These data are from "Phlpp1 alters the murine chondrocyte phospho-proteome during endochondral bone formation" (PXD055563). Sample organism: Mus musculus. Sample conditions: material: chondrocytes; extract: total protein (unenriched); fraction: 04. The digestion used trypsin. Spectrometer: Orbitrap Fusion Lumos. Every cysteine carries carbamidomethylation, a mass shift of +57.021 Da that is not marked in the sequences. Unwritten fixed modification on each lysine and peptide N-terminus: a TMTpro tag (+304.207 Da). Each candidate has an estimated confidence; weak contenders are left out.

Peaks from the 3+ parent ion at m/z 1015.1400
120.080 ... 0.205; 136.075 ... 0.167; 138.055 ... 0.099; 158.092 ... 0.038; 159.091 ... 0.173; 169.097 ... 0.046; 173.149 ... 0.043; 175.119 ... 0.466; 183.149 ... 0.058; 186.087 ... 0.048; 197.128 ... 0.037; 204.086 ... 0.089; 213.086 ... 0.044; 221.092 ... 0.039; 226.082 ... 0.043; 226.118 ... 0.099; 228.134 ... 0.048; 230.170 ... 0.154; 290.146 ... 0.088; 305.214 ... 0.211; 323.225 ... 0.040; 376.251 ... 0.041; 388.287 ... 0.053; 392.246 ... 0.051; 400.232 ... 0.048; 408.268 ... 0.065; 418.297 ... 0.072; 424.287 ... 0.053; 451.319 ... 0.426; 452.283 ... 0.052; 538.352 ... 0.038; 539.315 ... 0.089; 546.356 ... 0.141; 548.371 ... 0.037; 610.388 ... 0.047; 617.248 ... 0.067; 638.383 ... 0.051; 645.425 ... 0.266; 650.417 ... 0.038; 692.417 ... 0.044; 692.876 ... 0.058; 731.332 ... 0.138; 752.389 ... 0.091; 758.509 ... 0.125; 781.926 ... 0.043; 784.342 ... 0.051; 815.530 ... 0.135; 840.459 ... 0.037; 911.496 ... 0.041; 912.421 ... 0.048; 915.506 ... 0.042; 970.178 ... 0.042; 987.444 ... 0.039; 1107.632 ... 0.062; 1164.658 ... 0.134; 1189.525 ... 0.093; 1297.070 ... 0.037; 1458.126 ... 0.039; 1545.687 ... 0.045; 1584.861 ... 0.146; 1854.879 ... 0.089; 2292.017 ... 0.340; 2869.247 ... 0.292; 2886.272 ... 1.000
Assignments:
- y1, 175.119
- y2, 290.146
- y6, 731.332
- y9, 987.444
- y11, 1189.525
- y15, 1545.687
- y21, 2292.017
- b1, 452.283
- b4, 752.389
- b14, 1854.879
- y1-NH3, 158.092
- y5-NH3, 617.248
- y8-H2O, 912.421
- a1, 424.287
- internal-AGV, 228.134
- imm. F, 120.080
- intact tag, 305.214
Shortlist:
- FGQDFSTFLEAGVEMAGQAPSQEDR and a sodium ion in place of a proton (+21.982 Da), position not fixed by the fragments	40%
Neutral mass: 3042.398 Da